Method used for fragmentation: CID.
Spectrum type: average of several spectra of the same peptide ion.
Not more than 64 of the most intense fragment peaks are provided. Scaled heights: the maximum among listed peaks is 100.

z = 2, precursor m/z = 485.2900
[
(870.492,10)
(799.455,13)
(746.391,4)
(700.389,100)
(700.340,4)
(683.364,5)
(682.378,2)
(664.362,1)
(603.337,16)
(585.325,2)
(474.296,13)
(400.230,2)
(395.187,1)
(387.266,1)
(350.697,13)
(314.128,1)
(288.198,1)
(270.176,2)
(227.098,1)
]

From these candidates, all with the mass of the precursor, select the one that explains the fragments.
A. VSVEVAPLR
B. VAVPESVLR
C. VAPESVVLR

Choice B, VAVPESVLR. b and y ions with a match: 4 for A, 10 for B and 6 for C.

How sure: 99%
Peak labels: 227.098 = int PE; 270.176 = b_3; 288.198 = y_2; 314.128 = int PES; 350.697 = y_6^2+; 387.266 = y_3; 400.230 = y_7^2+; 474.296 = y_4; 585.325 = y_5-H2O; 603.337 = y_5; 664.362 = b_7-H2O; 683.364 = y_6-NH3; 700.389 = y_6; 799.455 = y_7; 870.492 = y_8